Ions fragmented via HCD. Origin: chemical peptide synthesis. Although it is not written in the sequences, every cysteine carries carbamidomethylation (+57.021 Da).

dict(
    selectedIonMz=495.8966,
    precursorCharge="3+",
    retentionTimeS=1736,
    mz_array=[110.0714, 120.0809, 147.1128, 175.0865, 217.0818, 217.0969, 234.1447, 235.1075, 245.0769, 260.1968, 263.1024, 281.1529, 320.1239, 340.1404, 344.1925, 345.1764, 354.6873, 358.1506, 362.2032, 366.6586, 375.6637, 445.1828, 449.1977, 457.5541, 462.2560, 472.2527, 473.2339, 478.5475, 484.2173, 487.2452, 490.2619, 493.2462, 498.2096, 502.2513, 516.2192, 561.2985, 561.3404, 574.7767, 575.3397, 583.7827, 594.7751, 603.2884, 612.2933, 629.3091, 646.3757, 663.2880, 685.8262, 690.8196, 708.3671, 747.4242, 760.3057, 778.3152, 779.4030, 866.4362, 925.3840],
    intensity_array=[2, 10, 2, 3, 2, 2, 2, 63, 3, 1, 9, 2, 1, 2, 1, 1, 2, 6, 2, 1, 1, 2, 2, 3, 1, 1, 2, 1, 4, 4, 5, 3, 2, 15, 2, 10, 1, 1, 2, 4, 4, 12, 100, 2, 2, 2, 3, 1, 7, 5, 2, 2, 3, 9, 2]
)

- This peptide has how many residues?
  The peptide is 13 residues long.

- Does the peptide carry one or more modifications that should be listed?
  None.

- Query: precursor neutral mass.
  1484.668 Da, obtained as 3 × (m/z − 1.00728).

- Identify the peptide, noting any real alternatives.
  DFGYHSAFAQQSK
How sure: 0.99

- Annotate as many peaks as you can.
  110.0714 immonium H, 120.0809 immonium F, 147.1128 y1, 234.1447 y2, 235.1075 a2, 263.1024 b2, 281.1529 y5^2, 320.1239 b3, 344.1925 y3-H2O, 345.1764 y3-NH3, 354.6873 y6^2, 358.1506 int(GYH), 362.2032 y3, 445.1828 int(GYHS), 457.5541 y12^3, 472.2527 y4-H2O, 473.2339 y4-NH3, 490.2619 y4, 493.2462 y9-H2O^2, 502.2513 y9^2, 561.2985 y5, 574.7767 y10-H2O^2, 583.7827 y10^2, 603.2884 y11-H2O^2, 612.2933 y11^2, 685.8262 y12^2, 708.3671 y6, 760.3057 b7-H2O, 778.3152 b7, 779.4030 y7, 866.4362 y8, 925.3840 b8